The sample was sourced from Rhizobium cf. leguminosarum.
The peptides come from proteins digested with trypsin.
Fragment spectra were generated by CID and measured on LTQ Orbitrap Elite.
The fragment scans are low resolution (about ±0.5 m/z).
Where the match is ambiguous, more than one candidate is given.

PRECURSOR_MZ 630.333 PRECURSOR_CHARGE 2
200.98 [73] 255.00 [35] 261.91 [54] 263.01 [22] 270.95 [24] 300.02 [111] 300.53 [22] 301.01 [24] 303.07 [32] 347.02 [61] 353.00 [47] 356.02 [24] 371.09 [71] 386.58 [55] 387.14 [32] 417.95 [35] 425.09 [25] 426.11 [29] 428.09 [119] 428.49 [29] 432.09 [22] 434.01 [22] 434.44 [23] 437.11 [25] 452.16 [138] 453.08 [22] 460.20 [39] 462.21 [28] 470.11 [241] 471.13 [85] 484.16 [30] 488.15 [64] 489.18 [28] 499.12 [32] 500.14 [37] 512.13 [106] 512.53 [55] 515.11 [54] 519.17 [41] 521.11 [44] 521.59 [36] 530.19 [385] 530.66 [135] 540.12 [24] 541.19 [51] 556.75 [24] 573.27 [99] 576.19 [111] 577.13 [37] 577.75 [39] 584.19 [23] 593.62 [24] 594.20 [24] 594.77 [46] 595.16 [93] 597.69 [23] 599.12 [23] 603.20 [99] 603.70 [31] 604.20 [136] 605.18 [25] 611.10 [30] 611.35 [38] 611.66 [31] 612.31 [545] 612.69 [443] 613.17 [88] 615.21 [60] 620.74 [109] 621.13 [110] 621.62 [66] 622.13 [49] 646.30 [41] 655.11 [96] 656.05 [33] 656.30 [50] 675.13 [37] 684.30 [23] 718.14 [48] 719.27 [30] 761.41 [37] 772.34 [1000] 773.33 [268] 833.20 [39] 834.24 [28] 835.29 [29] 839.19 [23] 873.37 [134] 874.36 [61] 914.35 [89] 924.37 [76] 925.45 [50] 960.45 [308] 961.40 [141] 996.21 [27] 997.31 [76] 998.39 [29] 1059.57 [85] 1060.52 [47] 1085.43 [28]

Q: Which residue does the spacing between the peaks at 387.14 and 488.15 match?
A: The observed gap, 101.01, agrees with the residue mass of threonine (T), 101.05.

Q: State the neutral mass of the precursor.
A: 1258.651 Da [(m/z − 1.00728) × 2].

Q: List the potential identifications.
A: SIVSTPVGSEQR - 99%

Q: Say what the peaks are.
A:
- 303.07: y2+
- 432.09: y3+
- 519.17: y4+
- 576.19: y5+
- 772.34: y7+
- 873.37: y8+
- 960.45: y9+
- 1059.57: y10+
- 530.19: y10++
- 200.98: b2+
- 300.02: b3+
- 387.14: b4+
- 488.15: b5+
- 684.30: b7+
- 1085.43: b11+
- 470.11: b5-H2O+
- 460.20: a5+
- 621.13: precursor-H2O++
- 471.13: b5-H2O+ 13C
- 489.18: b5+ 13C
- 577.13: y5+ 13C
- 773.33: y7+ 13C
- 874.36: y8+ 13C
- 961.40: y9+ 13C
- 1060.52: y10+ 13C